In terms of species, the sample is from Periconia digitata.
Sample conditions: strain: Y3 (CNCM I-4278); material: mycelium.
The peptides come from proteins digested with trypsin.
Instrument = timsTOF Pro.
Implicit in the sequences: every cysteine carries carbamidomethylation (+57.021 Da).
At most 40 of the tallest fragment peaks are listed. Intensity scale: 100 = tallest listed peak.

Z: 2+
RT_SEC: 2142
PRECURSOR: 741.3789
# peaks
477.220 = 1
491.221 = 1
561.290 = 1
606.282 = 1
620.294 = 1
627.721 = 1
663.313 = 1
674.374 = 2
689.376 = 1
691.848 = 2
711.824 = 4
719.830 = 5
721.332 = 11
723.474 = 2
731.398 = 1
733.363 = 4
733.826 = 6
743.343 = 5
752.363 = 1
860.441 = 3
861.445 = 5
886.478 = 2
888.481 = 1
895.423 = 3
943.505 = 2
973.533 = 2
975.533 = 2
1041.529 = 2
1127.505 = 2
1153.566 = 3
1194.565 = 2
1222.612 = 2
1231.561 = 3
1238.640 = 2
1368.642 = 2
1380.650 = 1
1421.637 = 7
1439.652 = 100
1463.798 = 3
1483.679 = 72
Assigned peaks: y5 561.29, y6 674.37, y7 731.40, y8 860.44, y9 973.53, b4-H2O 491.22, b6-H2O 733.36
Best match: LMYTIEGISDLAR - 85%; else none of these - 15%
Formula: C65H108N16O21S
Monoisotopic mass: 1480.7596 Da
Intensity explained: 5%
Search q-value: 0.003
Protein: Uncharacterized protein (PDIGIT_LOCUS2445, A0A9W4U3W4)
Protein positions: 221-233
Termini: one end was not made by the enzyme
Order taken from the database: L1-T4, S9-R13